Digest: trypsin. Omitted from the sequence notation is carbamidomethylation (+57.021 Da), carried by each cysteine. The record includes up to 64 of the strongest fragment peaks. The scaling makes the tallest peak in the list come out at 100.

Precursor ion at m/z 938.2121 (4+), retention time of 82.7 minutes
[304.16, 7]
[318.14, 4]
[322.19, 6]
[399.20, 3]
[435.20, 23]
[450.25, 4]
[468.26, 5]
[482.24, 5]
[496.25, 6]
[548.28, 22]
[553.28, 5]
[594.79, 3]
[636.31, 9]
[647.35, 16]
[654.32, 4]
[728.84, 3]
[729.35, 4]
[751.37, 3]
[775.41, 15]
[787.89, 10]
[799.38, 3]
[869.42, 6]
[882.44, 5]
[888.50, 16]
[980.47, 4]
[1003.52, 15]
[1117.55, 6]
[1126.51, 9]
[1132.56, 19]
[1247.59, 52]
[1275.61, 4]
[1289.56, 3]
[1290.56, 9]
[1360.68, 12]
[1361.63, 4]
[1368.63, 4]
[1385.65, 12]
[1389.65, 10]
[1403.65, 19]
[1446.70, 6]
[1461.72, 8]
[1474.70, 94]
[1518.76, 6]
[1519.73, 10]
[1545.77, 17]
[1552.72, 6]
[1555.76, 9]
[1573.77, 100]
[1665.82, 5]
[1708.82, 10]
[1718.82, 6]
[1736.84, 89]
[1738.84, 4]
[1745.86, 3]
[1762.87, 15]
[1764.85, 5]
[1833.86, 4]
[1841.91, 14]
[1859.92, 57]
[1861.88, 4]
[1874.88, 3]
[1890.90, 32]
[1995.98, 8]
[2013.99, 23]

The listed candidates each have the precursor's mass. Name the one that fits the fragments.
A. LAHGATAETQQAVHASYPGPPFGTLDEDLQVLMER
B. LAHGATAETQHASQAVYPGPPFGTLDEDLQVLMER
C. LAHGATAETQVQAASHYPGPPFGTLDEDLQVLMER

Answer: B

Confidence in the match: confident
Assignments:
- y2, 304.16
- int(YPG), 318.14
- b3, 322.19
- int(GPPF), 399.20
- y3, 435.20
- b5, 450.25
- int(PGPPF), 496.25
- y4, 548.28
- int(PGPPFG), 553.28
- b12²⁺, 594.79
- y5, 647.35
- b15-H2O²⁺, 728.84
- b15-NH3²⁺, 729.35
- b8, 751.37
- y6, 775.41
- y7, 888.50
- b10, 980.47
- y8, 1003.52
- b11, 1117.55
- y9, 1132.56
- y10, 1247.59
- b13, 1275.61
- y11, 1360.68
- y25²⁺, 1385.65
- b14, 1403.65
- a15, 1446.70
- y12, 1461.72
- b15, 1474.70
- y13, 1518.76
- a16, 1545.77
- b16-H2O, 1555.76
- b16, 1573.77
- y14, 1665.82
- b17-H2O, 1718.82
- b17, 1736.84
- y15-NH3, 1745.86
- y15, 1762.87
- b18, 1833.86
- y16-H2O, 1841.91
- y16, 1859.92
- b19, 1890.90
- y18-H2O, 1995.98
- y18, 2013.99